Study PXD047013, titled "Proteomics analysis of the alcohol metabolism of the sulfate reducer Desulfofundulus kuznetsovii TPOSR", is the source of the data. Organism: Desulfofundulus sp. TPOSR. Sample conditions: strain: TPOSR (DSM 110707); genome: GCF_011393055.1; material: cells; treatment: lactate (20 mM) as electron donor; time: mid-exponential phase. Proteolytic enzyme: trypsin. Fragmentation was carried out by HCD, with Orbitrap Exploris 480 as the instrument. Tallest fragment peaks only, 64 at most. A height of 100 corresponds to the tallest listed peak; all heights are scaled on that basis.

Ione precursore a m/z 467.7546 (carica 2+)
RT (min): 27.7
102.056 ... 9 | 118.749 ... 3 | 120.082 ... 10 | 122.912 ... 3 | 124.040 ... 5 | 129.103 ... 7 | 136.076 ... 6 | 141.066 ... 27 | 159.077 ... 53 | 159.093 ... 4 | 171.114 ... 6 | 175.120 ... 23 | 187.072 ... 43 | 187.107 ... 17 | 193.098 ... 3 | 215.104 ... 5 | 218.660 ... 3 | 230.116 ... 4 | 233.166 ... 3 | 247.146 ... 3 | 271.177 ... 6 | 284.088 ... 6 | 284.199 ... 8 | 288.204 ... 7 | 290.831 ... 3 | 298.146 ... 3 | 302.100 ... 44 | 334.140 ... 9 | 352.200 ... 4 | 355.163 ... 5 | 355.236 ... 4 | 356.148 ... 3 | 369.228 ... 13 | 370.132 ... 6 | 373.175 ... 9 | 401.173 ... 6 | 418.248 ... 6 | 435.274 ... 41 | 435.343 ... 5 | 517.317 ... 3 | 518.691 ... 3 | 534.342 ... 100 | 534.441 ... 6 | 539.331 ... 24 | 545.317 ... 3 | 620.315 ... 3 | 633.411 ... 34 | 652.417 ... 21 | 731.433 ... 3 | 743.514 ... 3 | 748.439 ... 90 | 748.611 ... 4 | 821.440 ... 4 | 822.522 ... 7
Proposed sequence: GEDVVFLR, probability 0.99
Modifications: none
Formula: C42H67N11O13
Mass error: +2.8 ppm
Matched intensity: 70%
Backbone bonds with an ion: 6 of 7
From protein: DNA mismatch repair protein MutS (mutS, A0A1M6BMV7)
Identified fragments: 534.34 y4 | 748.44 y6 | 159.08 a2 | 302.10 b3 | 187.07 b2 | 435.27 y3 | 633.41 y5 | 175.12 y1 | 187.11 int(DV-CO) | 120.08 immonium F | 102.06 immonium E | 373.18 a4 | 288.20 y2 | 401.17 b4 | 271.18 y2-NH3 | 284.09 b3-H2O | 418.25 y3-NH3 | 215.10 int(DV) | 517.32 y4-NH3 | 247.15 int(VF)